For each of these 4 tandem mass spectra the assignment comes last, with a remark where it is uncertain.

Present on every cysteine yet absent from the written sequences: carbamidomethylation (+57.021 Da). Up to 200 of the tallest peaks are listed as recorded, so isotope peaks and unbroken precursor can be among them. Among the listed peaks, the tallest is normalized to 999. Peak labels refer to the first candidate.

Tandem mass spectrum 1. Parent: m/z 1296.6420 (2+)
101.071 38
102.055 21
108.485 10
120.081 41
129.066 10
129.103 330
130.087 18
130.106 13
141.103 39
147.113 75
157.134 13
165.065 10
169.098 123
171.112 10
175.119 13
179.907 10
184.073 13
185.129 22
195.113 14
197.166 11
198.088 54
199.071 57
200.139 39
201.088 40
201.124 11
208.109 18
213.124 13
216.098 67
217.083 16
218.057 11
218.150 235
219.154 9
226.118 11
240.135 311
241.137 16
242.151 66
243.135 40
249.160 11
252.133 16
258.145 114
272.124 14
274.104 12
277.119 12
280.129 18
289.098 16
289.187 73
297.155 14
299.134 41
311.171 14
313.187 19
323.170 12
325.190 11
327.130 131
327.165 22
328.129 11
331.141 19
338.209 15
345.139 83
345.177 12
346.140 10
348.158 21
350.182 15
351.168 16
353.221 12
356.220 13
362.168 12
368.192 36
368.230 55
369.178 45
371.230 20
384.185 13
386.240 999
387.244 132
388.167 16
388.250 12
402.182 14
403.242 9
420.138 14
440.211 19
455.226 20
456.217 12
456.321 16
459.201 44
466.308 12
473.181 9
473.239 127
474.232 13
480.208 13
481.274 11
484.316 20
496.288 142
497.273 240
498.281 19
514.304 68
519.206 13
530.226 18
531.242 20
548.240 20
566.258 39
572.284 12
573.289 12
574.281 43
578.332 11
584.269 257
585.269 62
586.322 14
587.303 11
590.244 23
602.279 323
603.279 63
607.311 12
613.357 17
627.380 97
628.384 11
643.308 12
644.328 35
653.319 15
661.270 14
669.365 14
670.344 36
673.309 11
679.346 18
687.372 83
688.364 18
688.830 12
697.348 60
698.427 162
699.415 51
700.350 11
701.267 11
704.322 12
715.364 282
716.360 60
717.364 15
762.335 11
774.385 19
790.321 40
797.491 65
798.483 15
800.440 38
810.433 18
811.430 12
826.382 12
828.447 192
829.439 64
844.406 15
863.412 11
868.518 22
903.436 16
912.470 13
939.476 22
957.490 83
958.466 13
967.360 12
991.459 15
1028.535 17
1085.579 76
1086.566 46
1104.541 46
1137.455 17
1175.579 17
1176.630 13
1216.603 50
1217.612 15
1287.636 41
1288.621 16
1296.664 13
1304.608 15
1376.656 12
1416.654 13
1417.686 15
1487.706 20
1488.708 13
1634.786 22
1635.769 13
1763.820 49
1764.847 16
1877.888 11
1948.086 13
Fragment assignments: 147.113 y1 +K, 218.150 y2 +A, 289.187 y3 +A, 386.240 y4 +P, 514.304 y5 +Q, 627.380 y6 +L, 698.427 y7 +A, 797.491 y8 +V, 868.518 y9 +A, 1085.579 y11 +GC, 1216.603 y12 +M, 1287.636 y13 +A, 644.328 y13^2+, 1487.706 y15 +AE, 1634.786 y16 +F, 1763.820 y17 +E, 129.066 b2 +AG, 216.098 b3 +S, 345.139 b4 +E, 473.239 b5 +K, 602.279 b6 +E, 715.364 b7 +L, 828.447 b8 +I, 957.490 b9 +E, 1104.541 b10 +F, 1175.579 b11 +A, 129.103 y1-H2O, 130.087 y1-NH3, 200.139 y2-H2O, 201.124 y2-NH3, 368.230 y4-H2O, 497.273 y5-NH3, 700.350 y14-NH3^2+, 198.088 b3-H2O, 327.130 b4-H2O, 455.226 b5-H2O, 456.217 b5-NH3, 584.269 b6-H2O, 697.348 b7-H2O, 810.433 b8-H2O, 939.476 b9-H2O, 1086.566 b10-H2O, 679.346 b13-H2O^2+, 101.071 a2, 574.281 a6, 687.372 a7, 141.103 int(PA-CO), 157.134 int(AL-CO), 169.098 int(PA), 171.112 int(AV), 185.129 int(AL), 199.071 int(SE-H2O), 201.088 int(AE), 217.083 int(SE), 226.118 int(QP), 240.135 int(PAA), 242.151 int(LQ), 243.135 int(EL), 258.145 int(EK), 272.124 int(AEA), 274.104 int(GSE), 277.119 int(EF), 289.098 int(GCA), 297.155 int(QPA), 313.187 int(ALQ), 327.165 int(SEK-H2O), 331.141 int(CAV), 338.209 int(ELI-H2O), 345.177 int(SEK), 348.158 int(EFA), 353.221 int(KEL-H2O), 356.220 int(ELI), 368.192 int(QPAA), 371.230 int(KEL), 388.167 int(GCAV), 402.182 int(CAVA), 420.138 int(AMGC), 484.316 int(KELI), 102.055 Imm-E, 120.081 Imm-F, 130.106 y1-H2O iso1, 219.154 y2 iso1, 241.137 int(PAA) iso1, 346.140 b4 iso1, 387.244 y4 iso1, 388.250 y4 iso2, 498.281 y5-NH3 iso1, 585.269 b6-H2O iso1, 603.279 b6 iso1, 628.384 y6 iso1, 811.430 b8-H2O iso1, 1217.612 y12 iso1, 1488.708 y15 iso1
Match: AGSEKELIEFAEAMGCAVALQPAAK via the M+1 peak
Assignment confidence: almost certain
Not ruled out: none in contention
Measured neutral mass: 2591.269 Da (M+1 peak)

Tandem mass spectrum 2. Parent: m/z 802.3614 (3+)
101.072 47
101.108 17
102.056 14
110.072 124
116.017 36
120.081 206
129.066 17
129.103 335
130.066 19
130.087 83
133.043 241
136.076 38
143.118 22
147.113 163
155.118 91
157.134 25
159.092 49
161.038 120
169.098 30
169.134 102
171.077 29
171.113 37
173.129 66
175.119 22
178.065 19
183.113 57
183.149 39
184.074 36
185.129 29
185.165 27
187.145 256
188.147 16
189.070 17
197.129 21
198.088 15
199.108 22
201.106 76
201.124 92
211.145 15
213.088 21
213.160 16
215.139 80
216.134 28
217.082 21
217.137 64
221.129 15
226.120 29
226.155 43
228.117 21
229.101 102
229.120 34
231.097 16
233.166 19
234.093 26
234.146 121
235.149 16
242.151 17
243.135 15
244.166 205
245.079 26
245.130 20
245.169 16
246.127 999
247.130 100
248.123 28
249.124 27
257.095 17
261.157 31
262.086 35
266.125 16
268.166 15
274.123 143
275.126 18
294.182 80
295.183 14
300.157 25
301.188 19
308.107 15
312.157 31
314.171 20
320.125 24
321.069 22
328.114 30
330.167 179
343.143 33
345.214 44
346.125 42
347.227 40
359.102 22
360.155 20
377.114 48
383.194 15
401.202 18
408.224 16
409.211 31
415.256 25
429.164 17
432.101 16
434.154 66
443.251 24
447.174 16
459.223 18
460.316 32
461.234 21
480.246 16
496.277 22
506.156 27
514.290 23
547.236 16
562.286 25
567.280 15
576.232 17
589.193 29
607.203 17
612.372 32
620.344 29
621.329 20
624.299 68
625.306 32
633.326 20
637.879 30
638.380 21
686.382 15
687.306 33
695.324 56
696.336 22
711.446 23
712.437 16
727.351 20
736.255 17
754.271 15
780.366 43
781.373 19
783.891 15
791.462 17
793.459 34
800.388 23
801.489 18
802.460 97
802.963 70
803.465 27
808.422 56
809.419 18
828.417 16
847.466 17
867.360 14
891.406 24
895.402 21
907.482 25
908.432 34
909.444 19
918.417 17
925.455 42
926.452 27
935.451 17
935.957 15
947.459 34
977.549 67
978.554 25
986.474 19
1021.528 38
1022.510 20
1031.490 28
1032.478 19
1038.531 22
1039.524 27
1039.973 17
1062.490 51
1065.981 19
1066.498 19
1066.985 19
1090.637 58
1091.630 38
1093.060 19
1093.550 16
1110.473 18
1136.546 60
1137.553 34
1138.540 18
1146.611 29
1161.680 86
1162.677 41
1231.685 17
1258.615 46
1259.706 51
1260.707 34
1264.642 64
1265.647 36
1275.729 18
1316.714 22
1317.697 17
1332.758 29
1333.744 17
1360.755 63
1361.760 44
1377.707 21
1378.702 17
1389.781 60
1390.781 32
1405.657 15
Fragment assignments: 147.113 y1 +K, 234.146 y2 +S, 347.227 y3 +L, 460.316 y4 +L, 620.344 y5 +C, 780.366 y6 +C, 908.432 y7 +Q, 1021.528 y8 +I, 1136.546 y9 +D, 1264.642 y10 +K, 1377.707 y11 +I, 935.451 y15^2+, 274.123 b2 +CI, 434.154 b3 +C, 129.103 y1-H2O, 130.087 y1-NH3, 216.134 y2-H2O, 891.406 y7-NH3, 133.043 a1, 246.127 a2, 328.114 int(TDE-H2O), 346.125 int(TDE), 359.102 int(CTD-H2O), 377.114 int(CTD), 447.174 int(TDET), 506.156 int(CTDE), 547.236 int(CCLL), 101.072 Imm-Q, 101.108 Imm-K, 102.056 Imm-E, 120.081 Imm-F, 235.149 y2 iso1, 247.130 a2 iso1, 275.126 b2 iso1, 781.373 y6 iso1, 935.957 y15^2+ iso1, 1137.553 y9 iso1, 1265.647 y10 iso1, 1378.702 y11 iso1
Match: CICTDETFIKDIQCCLLSK via the M+1 peak
Assignment confidence: more likely than not
Not ruled out: none in contention
Measured neutral mass: 2404.062 Da (M+1 peak)

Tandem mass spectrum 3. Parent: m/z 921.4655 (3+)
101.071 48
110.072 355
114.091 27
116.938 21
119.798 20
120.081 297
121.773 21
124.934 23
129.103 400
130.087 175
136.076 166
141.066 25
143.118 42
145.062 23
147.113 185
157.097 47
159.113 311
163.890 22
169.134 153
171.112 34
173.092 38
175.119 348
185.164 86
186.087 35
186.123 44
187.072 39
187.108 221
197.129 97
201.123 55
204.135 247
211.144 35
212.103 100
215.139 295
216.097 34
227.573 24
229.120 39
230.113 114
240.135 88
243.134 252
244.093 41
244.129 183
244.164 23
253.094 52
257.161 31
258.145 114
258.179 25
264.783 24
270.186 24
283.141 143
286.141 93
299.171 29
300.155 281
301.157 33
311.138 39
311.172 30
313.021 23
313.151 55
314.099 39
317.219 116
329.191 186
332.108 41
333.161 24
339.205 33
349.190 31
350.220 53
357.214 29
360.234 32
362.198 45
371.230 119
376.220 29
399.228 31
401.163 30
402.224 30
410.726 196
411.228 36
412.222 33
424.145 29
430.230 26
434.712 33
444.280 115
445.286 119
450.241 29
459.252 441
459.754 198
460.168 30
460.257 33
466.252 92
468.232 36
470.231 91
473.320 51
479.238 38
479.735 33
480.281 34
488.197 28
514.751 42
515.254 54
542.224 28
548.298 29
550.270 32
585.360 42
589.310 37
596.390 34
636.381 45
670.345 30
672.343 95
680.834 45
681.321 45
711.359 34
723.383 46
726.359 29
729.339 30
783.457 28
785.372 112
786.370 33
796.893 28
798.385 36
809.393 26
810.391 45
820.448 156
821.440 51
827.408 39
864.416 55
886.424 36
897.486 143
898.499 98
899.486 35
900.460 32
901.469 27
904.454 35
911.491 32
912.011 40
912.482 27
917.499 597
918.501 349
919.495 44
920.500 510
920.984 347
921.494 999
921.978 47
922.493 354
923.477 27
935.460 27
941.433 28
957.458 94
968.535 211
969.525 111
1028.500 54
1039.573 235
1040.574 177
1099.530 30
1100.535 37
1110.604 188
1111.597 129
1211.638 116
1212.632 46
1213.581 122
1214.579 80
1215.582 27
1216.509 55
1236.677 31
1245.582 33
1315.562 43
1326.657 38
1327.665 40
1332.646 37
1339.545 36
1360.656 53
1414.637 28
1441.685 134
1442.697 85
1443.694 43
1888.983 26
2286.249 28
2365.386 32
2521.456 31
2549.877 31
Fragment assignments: 175.119 y1 +R, 329.191 y3 +PG, 466.252 y4 +H, 723.383 y7 +GSL, 362.198 y7^2+, 820.448 y8 +P, 410.726 y8^2+, 917.499 y9 +P, 459.252 y9^2+, 187.108 b2 +SV, 244.129 b3 +G, 357.214 b4 +L, 899.486 y9-H2O, 900.460 y9-NH3, 450.241 y9-H2O^2+, 672.343 y14-NH3^2+, 1028.500 y20-H2O^2+, 339.205 b4-H2O, 159.113 a2, 240.135 int(GSL-H2O), 258.145 int(GSL), 286.141 int(DGI), 371.230 int(VGLT), 460.168 int(TDNE), 589.310 int(PPGSLH), 110.072 Imm-H, 411.228 y8^2+ iso1, 459.754 y9^2+ iso1, 460.257 y9^2+ iso2, 901.469 y9-NH3 iso1, 918.501 y9 iso1
Match: SVGLTDNEVLNEEGTDGIPPGSLHPGR via the M+2 peak
Assignment confidence: more likely than not
Not ruled out: SVGLTDN(+0.98)EVLNEEGTDGIPPGSLHPGR via the M+1 peak (less likely); SVGLTDNEVLN(+0.98)EEGTDGIPPGSLHPGR via the M+1 peak (less likely)
The extra dalton could be deamidation or an isotope peak.
Measured neutral mass: 2761.375 Da (M+2 peak)

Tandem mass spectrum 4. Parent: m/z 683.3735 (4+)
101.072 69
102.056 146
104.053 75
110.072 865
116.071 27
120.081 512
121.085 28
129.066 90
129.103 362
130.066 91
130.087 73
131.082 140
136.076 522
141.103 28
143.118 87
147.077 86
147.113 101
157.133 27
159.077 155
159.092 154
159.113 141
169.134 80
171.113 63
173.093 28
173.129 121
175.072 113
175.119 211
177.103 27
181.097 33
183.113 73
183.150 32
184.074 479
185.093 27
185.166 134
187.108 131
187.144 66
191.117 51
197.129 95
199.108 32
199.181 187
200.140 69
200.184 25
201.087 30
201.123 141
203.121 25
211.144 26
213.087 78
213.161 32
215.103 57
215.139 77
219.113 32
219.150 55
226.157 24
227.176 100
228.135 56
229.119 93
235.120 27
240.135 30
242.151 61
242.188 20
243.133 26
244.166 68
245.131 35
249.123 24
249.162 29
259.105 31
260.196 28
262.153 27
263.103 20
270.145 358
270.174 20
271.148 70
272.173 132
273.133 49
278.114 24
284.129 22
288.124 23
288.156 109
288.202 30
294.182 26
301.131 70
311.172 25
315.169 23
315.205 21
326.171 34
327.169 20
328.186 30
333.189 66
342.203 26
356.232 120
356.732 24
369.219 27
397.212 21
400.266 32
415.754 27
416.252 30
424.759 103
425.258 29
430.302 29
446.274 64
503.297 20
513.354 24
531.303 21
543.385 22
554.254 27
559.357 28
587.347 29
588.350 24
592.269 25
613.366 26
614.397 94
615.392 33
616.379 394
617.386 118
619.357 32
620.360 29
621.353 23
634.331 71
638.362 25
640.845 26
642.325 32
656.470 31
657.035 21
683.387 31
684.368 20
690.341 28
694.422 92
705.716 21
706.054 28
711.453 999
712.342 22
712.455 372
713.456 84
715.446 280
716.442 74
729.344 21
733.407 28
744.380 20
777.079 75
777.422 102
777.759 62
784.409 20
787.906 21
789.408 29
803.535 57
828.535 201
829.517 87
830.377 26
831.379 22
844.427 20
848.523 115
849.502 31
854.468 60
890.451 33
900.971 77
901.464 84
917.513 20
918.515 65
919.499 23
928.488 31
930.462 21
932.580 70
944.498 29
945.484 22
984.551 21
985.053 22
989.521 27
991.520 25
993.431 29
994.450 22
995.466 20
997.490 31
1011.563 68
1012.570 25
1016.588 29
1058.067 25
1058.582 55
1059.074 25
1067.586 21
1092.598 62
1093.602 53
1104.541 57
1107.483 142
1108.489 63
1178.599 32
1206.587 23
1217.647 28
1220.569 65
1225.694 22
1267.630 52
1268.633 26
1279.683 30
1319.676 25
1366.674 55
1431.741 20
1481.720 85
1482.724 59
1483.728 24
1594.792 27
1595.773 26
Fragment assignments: 175.119 y1 +R, 272.173 y2 +P, 400.266 y3 +K, 513.354 y4 +I, 614.397 y5 +T, 711.453 y6 +P, 356.232 y6^2+, 848.523 y7 +H, 424.759 y7^2+, 1011.563 y8 +Y, 1225.694 y10 +TL, 613.366 y10^2+, 928.488 y15^2+, 657.035 y16^3+ +L, 1058.582 y17^2+ +F, 175.072 b2 +SS, 288.156 b3 +L, 694.422 y6-NH3, 415.754 y7-H2O^2+, 416.252 y7-NH3^2+, 784.409 y13-NH3^2+, 919.499 y15-H2O^2+, 270.145 b3-H2O, 744.380 b7-H2O, 147.077 a2, 171.113 int(PT-CO), 173.129 int(SL-CO), 181.097 int(PT-H2O), 183.113 int(SL-H2O), 187.108 int(DV-CO), 187.144 int(TL-CO), 197.129 int(TL-H2O), 199.108 int(PT), 199.181 int(LL-CO), 201.123 int(SL), 215.103 int(DV), 215.139 int(TL), 226.157 int(KP), 227.176 int(LL), 229.119 int(LD), 235.120 int(HP), 242.188 int(IK), 245.131 int(PF), 263.103 int(FD), 273.133 int(YH-CO), 301.131 int(YH), 328.186 int(LDV), 342.203 int(LLD), 110.072 Imm-H, 120.081 Imm-F, 136.076 Imm-Y, 121.085 Imm-F iso1, 200.184 int(LL-CO) iso1, 271.148 b3-H2O iso1, 356.732 y6^2+ iso1, 425.258 y7^2+ iso1, 712.455 y6 iso1, 713.456 y6 iso2, 1012.570 y8 iso1
Match: SSLLDVFLN(+0.98)RPFDTLYHPTIKPR
Assignment confidence: about even
Not ruled out: SSLLDVFLNRPFDTLYHPTIKPR via the M+1 peak (less likely)
The extra dalton could be deamidation or an isotope peak.
Measured neutral mass: 2729.465 Da

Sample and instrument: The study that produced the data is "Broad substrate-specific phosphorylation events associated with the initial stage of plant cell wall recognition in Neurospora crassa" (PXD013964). The sample was taken from Neurospora crassa. Conditions of this sample: strain: FGSC 2489; genotype: wild type; medium: Vogel's salts, pre-grown on 2% sucrose; treatment: D-galacturonic acid + L-rhamnose; dose: 1 mM each; time: 2 minute. Digested with trypsin. Analysis was carried out on Q Exactive.